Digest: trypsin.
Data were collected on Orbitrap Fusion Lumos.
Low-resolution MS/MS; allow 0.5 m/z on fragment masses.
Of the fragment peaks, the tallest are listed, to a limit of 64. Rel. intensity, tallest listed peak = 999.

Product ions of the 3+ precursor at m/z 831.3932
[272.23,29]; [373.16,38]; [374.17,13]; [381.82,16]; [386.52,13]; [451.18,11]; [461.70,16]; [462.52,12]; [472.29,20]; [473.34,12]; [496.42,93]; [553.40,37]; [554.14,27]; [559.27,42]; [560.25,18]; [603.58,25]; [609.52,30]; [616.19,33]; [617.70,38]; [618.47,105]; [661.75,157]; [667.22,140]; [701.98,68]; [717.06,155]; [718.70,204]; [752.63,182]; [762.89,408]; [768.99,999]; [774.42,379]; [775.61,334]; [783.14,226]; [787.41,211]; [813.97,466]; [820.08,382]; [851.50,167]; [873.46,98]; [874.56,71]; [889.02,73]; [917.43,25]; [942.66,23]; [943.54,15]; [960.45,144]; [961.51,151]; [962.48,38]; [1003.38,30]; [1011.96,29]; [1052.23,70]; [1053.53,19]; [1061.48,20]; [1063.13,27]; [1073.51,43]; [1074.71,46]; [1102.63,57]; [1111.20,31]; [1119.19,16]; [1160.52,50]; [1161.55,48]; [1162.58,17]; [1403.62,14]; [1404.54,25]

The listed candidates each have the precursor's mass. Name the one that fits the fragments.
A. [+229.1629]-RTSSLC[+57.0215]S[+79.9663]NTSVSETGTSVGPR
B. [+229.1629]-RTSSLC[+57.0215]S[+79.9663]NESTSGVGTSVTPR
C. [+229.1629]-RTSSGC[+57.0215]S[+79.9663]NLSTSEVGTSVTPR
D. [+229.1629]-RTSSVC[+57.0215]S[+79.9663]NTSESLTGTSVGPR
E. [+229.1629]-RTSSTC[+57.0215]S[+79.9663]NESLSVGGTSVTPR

E
The b and y ion matches total 10 for A, 14 for B, 14 for C, 8 for D and 21 for E.

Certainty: probable, 85%
Alternatives: [+229.1629]-RTSS[+79.9663]TC[+57.0215]SNESLSVGGTSVTPR [unlikely, 5%]; [+229.1629]-RTS[+79.9663]STC[+57.0215]SNESLSVGGTSVTPR [unlikely, 5%]
Identified fragments for the leading candidate:
ion	m/z
y2	272.23
y3	373.16
y3 iso1	374.17
y4	472.29
b7-H3PO4^2	496.42
b8-H3PO4^2	553.40
y5	559.27
y5 iso1	560.25
b9-H3PO4^2	617.70
b10-H3PO4^2	661.75
b9^2	667.22
y8	774.42
y9	873.46
y10	960.45
y19^2	1003.38
b18-H3PO4^2	1011.96
y11	1073.51
y12	1160.52
y14	1403.62